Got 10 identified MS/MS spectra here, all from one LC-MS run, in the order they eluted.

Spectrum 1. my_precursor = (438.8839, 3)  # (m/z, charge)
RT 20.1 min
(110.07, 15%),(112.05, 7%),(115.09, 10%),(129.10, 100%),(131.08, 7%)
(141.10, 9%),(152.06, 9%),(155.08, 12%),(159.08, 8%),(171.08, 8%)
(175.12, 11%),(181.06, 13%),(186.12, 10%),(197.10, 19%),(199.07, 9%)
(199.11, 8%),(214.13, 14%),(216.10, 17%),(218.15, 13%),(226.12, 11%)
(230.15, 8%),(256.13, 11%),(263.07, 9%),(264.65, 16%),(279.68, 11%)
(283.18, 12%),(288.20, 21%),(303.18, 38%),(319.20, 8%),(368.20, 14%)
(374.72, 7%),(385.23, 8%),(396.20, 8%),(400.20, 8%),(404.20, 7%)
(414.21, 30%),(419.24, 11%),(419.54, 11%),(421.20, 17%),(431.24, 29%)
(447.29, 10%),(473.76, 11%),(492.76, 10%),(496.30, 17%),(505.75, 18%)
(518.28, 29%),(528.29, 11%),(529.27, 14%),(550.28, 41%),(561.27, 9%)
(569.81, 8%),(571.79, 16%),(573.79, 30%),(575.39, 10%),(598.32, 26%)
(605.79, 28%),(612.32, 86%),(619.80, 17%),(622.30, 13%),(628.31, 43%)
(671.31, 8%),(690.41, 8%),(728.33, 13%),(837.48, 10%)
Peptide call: SQDM[+15.9949]FDKKTKA
Match probability: 99%
Fragment ions:
199.07  b2-NH3
216.10  b2
218.15  y2
279.68  y5-NH3++
288.20  y5++
319.20  y3
419.24  y7++
447.29  y4
492.76  y8++
518.28  y9-CH4SO++
550.28  y9++
575.39  y5
605.79  y10-NH3++
690.41  y6
837.48  y7

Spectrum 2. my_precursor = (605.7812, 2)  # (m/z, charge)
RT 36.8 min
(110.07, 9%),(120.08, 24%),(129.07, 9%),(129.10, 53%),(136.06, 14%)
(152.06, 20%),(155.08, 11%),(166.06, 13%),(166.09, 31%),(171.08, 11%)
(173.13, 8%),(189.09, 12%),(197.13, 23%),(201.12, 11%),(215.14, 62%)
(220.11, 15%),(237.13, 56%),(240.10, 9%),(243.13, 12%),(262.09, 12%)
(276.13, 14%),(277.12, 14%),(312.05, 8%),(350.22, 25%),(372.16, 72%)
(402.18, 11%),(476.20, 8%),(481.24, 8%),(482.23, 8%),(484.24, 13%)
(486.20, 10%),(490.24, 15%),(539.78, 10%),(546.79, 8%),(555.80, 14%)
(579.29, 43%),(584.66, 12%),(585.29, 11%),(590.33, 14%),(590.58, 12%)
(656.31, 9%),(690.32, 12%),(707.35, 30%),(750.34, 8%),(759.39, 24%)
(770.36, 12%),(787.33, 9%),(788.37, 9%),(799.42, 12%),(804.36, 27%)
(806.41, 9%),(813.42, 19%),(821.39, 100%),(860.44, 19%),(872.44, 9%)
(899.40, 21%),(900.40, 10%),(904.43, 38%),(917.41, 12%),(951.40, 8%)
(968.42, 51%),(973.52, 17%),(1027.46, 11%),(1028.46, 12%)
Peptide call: EIM[+15.9949]NQREQF
Match probability: 99%
Fragment ions:
120.08  Imm-F
166.09  y1
215.14  a2
243.13  b2
262.09  int(M[+15.9949]N)
276.13  y2-H2O
277.12  y2-NH3
372.16  b3-H2O
476.20  y7-NH3++
486.20  b4-H2O
579.29  y4
690.32  y5-NH3
707.35  y5
770.36  b6-H2O
788.37  b6
804.36  y6-NH3
821.39  y6
899.40  b7-H2O
904.43  y7-CH4SO
917.41  b7
951.40  y7-NH3
968.42  y7
1027.46  b8-H2O
1028.46  b8-H2O isotope

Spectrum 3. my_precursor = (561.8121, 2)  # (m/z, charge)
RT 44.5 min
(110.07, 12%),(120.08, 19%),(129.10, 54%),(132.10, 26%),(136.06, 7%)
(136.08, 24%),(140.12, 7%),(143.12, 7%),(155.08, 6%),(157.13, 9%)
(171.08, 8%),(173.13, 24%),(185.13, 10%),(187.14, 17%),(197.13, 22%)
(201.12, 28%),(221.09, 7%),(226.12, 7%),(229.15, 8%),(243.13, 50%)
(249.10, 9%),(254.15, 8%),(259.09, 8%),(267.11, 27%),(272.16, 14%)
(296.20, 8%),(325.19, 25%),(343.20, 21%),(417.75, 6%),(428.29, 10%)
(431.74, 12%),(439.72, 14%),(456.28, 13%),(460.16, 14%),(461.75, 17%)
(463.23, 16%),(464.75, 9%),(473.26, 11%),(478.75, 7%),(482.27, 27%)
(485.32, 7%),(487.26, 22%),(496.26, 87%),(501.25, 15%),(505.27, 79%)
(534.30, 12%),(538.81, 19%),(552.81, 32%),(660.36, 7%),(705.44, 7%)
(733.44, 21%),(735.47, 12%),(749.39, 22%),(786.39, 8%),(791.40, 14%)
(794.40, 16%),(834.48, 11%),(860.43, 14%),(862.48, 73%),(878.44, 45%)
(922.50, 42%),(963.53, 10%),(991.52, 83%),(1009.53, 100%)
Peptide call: ISKRTFEEI
Match probability: 99%
Fragment ions:
120.08  Imm-F
132.10  y1
173.13  a2
201.12  b2
243.13  y2-H2O
259.09  int(EE)
431.74  b7++
461.75  y7++
485.32  b4
487.26  b8-H2O++
496.26  b8++
505.27  y8++
552.81  parent-H2O++
705.44  a6
733.44  b6
794.40  y6
834.48  a7
862.48  b7
922.50  y7
963.53  a8
991.52  b8
1009.53  y8

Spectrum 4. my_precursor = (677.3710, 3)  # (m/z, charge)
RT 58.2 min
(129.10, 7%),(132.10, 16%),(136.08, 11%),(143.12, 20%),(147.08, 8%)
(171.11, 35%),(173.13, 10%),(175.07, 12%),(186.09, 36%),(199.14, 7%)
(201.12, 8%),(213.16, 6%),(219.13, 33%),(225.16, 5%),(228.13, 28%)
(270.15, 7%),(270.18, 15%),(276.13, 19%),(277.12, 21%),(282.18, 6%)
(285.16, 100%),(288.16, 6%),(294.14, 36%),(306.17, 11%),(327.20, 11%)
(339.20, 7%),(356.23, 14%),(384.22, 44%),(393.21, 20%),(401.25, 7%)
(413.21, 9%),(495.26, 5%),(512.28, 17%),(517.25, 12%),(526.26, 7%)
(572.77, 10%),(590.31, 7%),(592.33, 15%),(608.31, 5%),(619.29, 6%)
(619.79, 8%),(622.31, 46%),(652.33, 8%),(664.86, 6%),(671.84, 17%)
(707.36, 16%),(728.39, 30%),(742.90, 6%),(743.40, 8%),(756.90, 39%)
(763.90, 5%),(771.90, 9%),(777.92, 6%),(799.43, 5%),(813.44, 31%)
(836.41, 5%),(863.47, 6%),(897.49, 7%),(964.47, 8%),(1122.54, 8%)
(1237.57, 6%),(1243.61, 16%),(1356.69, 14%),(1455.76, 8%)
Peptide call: AVVPEM[+15.9949]EKRGGGSVVIVSSI
Match probability: 90%
Fragment ions:
132.10  y1
143.12  a2
171.11  b2
201.12  y2-H2O
219.13  y2
270.18  b3
288.16  y3-H2O
306.17  y3
707.36  b14++
756.90  b15++
813.44  b16++
897.49  b18-H2O++

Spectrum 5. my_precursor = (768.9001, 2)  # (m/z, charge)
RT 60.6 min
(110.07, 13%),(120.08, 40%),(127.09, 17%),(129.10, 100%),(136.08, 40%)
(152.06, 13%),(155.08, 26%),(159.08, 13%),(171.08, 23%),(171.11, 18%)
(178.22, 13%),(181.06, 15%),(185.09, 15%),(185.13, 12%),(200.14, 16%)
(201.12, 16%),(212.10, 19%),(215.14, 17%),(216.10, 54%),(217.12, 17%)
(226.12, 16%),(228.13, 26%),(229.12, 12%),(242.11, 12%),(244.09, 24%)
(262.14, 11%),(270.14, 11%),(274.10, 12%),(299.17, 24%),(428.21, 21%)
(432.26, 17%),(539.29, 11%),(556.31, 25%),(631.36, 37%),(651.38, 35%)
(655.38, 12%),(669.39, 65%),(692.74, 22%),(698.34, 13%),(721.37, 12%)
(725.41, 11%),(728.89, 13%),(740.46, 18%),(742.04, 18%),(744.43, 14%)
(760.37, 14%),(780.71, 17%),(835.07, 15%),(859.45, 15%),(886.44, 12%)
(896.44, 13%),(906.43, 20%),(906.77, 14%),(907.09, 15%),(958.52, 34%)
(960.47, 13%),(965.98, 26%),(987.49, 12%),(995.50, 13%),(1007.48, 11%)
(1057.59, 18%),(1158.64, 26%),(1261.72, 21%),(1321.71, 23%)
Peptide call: SQYTVVDENAVAKI
Match probability: 90%
Fragment ions:
136.08  Imm-Y
216.10  b2
744.43  y7
859.45  y8
958.52  y9
1057.59  y10
1158.64  y11
1321.71  y12

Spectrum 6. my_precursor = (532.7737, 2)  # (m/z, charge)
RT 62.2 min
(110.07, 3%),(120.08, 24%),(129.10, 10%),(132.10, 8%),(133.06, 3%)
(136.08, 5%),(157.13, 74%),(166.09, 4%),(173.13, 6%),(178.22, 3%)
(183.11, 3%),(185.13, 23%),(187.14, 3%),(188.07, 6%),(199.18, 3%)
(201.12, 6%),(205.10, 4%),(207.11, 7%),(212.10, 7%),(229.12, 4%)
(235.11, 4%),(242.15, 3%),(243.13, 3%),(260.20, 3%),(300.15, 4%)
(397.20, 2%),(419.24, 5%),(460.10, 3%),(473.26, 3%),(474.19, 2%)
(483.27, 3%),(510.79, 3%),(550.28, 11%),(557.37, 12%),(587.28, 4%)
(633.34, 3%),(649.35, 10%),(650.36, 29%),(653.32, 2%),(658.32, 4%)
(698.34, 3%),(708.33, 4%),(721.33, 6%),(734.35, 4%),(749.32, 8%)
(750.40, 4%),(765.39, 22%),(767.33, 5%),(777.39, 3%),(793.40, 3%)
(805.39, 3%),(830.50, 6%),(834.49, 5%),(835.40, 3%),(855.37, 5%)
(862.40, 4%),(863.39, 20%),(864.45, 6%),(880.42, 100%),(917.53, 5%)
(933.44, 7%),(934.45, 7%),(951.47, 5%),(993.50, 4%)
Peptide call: ALDDSRFQI
Match probability: 99%
Fragment ions:
120.08  Imm-F
132.10  y1
157.13  a2
185.13  b2
201.12  int(LD-CO)
229.12  int(LD)
242.15  y2-H2O
243.13  y2-NH3
300.15  b3
474.19  int(DDSR)
633.34  y5-NH3
650.36  y5
658.32  b6
765.39  y6
777.39  a7
805.39  b7
862.40  y7-H2O
863.39  y7-NH3
880.42  y7
933.44  b8
934.45  b8 isotope
993.50  y8

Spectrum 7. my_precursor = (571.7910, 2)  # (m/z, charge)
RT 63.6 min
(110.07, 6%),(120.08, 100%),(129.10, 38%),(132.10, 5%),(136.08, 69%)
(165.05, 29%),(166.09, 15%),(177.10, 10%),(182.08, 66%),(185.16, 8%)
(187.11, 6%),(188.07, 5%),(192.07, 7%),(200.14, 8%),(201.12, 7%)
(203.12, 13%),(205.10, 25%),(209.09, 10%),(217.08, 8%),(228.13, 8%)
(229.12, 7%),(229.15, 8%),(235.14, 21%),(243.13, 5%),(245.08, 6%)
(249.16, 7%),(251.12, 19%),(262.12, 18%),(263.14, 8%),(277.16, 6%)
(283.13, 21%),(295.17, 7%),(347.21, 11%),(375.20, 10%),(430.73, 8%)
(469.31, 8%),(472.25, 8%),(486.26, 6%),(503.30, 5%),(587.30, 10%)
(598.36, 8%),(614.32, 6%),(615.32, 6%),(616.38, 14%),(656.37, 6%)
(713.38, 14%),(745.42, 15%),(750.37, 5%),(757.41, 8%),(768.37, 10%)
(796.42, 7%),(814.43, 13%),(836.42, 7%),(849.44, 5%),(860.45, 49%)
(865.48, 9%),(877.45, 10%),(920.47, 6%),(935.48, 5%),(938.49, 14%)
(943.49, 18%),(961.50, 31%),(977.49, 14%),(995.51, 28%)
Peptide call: FGGLKLEDTY
Match probability: 99%
Fragment ions:
120.08  Imm-F
136.08  Imm-Y
177.10  a2
182.08  y1
205.10  b2
217.08  int(DT)
228.13  int(GGL)
243.13  int(LE)
245.08  int(ED)
262.12  b3
283.13  y2
347.21  a4
375.20  b4
430.73  b8++
472.25  b9-H2O++
486.26  int(KLED)
503.30  b5
616.38  b6
745.42  b7
750.37  y6-H2O
860.45  b8
920.47  y8-H2O
938.49  y8
943.49  b9-H2O
961.50  b9
977.49  y9-H2O
995.51  y9

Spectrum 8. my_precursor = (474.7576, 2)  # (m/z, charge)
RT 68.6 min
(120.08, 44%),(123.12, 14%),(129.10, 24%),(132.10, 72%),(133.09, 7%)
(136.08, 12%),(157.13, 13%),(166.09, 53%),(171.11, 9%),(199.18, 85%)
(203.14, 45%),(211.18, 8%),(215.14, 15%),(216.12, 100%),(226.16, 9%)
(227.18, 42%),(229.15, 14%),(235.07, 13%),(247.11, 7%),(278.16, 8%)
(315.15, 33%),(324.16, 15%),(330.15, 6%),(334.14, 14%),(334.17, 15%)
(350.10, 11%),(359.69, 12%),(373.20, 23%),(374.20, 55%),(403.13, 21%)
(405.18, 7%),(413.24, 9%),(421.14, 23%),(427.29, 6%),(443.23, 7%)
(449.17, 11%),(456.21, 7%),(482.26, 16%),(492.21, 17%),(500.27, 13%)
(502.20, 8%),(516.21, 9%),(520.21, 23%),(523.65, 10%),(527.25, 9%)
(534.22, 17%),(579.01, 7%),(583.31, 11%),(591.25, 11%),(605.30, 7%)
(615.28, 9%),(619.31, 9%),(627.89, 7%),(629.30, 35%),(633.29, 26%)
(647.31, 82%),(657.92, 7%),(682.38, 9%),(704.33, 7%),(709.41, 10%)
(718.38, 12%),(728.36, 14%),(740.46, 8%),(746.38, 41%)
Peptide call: LLADSM[+15.9949]VAL
Match probability: 99%
Fragment ions:
132.10  y1
199.18  a2
203.14  y2
227.18  b2
334.14  int(SM[+15.9949]V)
350.10  int(DSM[+15.9949])
405.18  int(SM[+15.9949]VA)
413.24  b4
421.14  int(ADSM[+15.9949])
449.17  int(DSM[+15.9949]V)
482.26  b5-H2O
500.27  b5
583.31  b6-CH4SO
619.31  a6
629.30  b6-H2O
633.29  y6-H2O
647.31  b6
682.38  b7-CH4SO
704.33  y7-H2O
718.38  a7
728.36  b7-H2O
746.38  b7

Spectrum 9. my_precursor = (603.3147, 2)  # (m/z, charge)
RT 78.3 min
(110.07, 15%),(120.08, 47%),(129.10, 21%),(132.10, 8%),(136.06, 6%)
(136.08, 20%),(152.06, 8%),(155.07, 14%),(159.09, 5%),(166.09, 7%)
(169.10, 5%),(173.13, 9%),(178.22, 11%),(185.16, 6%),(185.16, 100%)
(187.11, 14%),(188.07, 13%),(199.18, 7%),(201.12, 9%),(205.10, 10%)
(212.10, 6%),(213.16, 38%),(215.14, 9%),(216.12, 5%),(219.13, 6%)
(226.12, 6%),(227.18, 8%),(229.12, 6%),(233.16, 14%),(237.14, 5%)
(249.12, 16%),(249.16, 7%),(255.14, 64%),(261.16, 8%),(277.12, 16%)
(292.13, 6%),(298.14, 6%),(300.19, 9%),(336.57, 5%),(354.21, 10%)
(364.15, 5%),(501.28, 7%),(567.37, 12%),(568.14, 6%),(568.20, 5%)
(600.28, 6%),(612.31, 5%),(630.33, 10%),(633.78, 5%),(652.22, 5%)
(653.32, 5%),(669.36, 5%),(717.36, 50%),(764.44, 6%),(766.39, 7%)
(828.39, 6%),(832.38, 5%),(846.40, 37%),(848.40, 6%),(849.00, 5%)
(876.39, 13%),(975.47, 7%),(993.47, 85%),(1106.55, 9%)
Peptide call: VLFESEFVHV
Match probability: 99%
Fragment ions:
110.07  Imm-H
120.08  Imm-F
185.16  a2
213.16  b2
233.16  int(LF-CO)
237.14  y2-H2O
249.12  int(FE-CO)
255.14  y2
261.16  int(LF)
277.12  int(FE)
354.21  y3
364.15  int(FES)
501.28  y4
612.31  y5-H2O
630.33  y5
717.36  y6
828.39  y7-H2O
846.40  y7
975.47  y8-H2O
993.47  y8
1106.55  y9

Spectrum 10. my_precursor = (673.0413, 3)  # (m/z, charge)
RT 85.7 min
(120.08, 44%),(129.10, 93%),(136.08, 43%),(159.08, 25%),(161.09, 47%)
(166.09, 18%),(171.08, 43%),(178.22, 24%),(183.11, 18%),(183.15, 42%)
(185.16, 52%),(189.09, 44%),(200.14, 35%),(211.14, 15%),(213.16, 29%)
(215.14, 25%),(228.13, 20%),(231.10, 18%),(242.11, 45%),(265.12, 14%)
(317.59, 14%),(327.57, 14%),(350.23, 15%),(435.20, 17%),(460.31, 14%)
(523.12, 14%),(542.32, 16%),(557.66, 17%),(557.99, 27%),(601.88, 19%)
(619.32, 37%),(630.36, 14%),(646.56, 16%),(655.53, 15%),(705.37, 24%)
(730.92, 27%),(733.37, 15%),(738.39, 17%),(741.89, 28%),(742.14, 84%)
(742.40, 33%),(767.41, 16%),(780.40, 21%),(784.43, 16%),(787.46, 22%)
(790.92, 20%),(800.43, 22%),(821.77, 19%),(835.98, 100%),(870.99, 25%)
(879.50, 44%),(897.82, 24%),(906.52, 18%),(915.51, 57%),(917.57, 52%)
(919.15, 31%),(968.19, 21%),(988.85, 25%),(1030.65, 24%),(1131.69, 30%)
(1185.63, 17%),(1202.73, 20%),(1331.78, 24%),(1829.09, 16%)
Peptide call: TSASPLEEATLSELKTVLK
Match probability: 99%
Fragment ions:
129.10  y1-H2O
161.09  a2
171.08  b2-H2O
189.09  b2
242.11  b3-H2O
460.31  y4
601.88  y11++
730.92  y13++
787.46  y14++
835.98  y15++
870.99  y16-NH3++
879.50  y16++
917.57  y8
1030.65  y9
1131.69  y10
1202.73  y11
1331.78  y12

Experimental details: The sample was prepared from Homo sapiens. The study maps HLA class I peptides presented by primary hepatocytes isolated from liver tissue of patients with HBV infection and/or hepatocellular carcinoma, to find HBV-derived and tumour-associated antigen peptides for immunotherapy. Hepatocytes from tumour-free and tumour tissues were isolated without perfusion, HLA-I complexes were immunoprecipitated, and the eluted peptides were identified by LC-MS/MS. HLA-I immunoprecipitation from isolated hepatocytes; peptides eluted with 0.15% TFA, 10 kDa filtered, C18/HLB desalted; nanoLC (50 cm C18, 2 h gradient) on Orbitrap Fusion Lumos, positive mode, DDA with HCD fragmentation. Digestion protocol: none (no protease). Instrument and fragmentation method: Orbitrap Fusion Lumos, HCD.